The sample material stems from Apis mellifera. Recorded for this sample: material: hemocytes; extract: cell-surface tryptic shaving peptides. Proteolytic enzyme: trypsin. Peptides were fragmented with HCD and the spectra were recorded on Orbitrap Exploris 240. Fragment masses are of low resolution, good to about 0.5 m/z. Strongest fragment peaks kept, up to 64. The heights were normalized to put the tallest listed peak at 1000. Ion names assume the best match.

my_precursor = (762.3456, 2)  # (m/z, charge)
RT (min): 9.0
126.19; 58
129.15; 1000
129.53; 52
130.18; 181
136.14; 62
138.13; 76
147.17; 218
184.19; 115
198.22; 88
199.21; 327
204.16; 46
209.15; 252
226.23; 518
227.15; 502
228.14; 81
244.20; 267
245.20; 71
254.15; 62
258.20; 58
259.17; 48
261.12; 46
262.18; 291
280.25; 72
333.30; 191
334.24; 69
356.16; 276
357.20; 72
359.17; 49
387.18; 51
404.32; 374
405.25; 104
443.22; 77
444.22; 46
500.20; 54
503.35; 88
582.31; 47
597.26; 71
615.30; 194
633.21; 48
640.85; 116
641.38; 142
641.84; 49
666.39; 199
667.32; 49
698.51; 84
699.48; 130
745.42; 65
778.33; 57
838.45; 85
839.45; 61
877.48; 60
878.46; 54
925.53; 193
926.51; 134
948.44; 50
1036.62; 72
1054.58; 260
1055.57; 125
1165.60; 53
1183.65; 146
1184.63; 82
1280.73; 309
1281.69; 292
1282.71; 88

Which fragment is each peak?
129.15 = y1-H2O | 226.23 = b2-H2O | 404.32 = y4 | 1280.73 = y12 | 1281.69 = y12 isotope | 262.18 = y2 | 244.20 = b2 | 1054.58 = y10 | 147.17 = y1 | 666.39 = y6 | 925.53 = y9 | 333.30 = y3 | 1183.65 = y11 | 926.51 = y9 isotope | 1055.57 = y10 isotope | 640.85 = y12^2+ | 405.25 = y4 isotope | 503.35 = y5 | 838.45 = y8 | 1184.63 = y11 isotope | 1036.62 = y10-H2O | 136.14 = imm. Y | 1165.60 = y11-H2O | 667.32 = y6 isotope | 582.31 = b5-NH3

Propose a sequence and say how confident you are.
DKPEESGDYVAADK
Assignment confidence: near certain

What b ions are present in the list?
b2.

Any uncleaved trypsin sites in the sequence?
None were missed.